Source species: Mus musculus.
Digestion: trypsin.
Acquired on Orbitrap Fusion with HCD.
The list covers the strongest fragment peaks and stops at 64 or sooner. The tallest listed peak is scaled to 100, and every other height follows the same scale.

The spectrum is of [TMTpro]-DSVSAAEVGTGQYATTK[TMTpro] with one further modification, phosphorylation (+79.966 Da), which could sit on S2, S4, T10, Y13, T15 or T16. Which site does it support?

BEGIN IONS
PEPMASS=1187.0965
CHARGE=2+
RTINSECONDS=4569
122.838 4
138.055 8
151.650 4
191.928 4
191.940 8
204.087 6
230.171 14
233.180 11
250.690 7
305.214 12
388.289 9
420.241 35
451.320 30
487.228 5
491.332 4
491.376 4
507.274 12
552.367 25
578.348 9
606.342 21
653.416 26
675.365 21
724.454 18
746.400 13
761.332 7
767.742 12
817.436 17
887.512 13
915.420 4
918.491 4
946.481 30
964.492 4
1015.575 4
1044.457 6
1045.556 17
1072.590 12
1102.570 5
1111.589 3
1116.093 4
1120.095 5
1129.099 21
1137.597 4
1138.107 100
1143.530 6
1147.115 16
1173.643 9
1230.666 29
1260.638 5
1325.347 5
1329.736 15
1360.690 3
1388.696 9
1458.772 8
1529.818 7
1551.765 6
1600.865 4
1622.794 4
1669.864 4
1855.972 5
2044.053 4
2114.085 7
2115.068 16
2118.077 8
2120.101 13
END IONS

S4 accounts for b2 at 507.274 and b3 at 606.342, which S2 cannot do. y8 at 1173.643, y9 at 1230.666 and y10 at 1329.736: consistent with S4, not with T10. The assignment to S4 agrees with y5 at 887.512, y9 at 1230.666 and y10 at 1329.736, while the assignment to Y13 does not. The modification is placed on S4, which gives [TMTpro]-DSVS[Phospho]AAEVGTGQYATTK[TMTpro].

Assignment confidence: confident, 99%
Peak annotations: 451.320 = y1 +K[TMTpro], 552.367 = y2 +T, 653.416 = y3 +T, 724.454 = y4 +A, 887.512 = y5 +Y, 1015.575 = y6 +Q, 1072.590 = y7 +G, 1173.643 = y8 +T, 1230.666 = y9 +G, 1329.736 = y10 +V, 1458.772 = y11 +E, 1529.818 = y12 +A, 1600.865 = y13 +A, 420.241 = b1 +[TMTpro]-D, 507.274 = b2 +S, 606.342 = b3 +V, 915.420 = b6 +S[Phospho]AA, 1044.457 = b7 +E, 1143.530 = b8 +V, 1669.864 = y14-H3PO4, 1855.972 = y16-H3PO4, 675.365 = b4-H3PO4, 746.400 = b5-H3PO4, 817.436 = b6-H3PO4, 946.481 = b7-H3PO4, 1045.556 = b8-H3PO4, 1102.570 = b9-H3PO4, 1260.638 = b11-H3PO4, 1388.696 = b12-H3PO4, 1551.765 = b13-H3PO4, 1622.794 = b14-H3PO4, 578.348 = a3, 1138.107 = precursor-H3PO4^2, 305.214 = tag ion